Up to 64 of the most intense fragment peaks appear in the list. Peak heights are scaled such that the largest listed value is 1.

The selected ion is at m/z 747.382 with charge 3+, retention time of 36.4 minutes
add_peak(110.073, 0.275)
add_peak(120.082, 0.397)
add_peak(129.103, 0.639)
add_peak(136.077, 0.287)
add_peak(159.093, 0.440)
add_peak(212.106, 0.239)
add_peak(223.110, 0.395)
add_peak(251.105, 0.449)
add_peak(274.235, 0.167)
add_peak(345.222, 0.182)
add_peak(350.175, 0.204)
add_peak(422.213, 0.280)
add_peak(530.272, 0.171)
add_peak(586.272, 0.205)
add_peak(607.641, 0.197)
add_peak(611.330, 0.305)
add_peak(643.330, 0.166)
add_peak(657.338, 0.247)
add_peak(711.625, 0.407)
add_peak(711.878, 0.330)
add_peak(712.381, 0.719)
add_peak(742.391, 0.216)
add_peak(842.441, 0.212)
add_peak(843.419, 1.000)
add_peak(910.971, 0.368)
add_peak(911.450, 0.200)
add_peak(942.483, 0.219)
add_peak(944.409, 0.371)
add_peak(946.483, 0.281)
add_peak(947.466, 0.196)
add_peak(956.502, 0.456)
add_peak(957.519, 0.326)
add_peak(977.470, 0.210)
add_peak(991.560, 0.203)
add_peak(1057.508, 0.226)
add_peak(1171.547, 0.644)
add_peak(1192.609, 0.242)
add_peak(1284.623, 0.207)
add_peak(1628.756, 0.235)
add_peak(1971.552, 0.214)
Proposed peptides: {"SYVAHVGDDINLIMTHELGR": "99%"}
Chemical formula: C97H154N28O31S; Calculated mass: 2239.1056 Da; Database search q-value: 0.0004; Precursor neutral mass: 2239.124 Da; Peptide ends: one end was not made by the enzyme; Order taken from the database: S1-Y2, A4-V6, G7-D9, H16-E17, L18-R20
Peak identities:
y3: 345.222
y5: 611.330
y6: 712.381
y7: 843.419
y7++: 422.213
y8: 956.502
b2: 251.105
b3: 350.175
b6: 657.338
b9: 944.409
b10: 1057.508
b11: 1171.547
b11++: 586.272
b12: 1284.623
a2: 223.110
Imm-H: 110.073
Imm-Y: 136.077

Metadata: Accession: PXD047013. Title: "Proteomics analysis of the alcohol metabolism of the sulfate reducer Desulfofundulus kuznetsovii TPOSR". The sample analysed here came from Desulfofundulus sp. TPOSR. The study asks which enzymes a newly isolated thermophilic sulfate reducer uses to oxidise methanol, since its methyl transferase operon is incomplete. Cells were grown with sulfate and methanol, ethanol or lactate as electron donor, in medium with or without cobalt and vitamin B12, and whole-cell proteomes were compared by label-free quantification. Sample conditions: strain: TPOSR (DSM 110707); genome: GCF_011393055.1; material: cells; time: mid-exponential phase. Protease: trypsin. Instrument used: Orbitrap Exploris 480. Fragmentation used: HCD.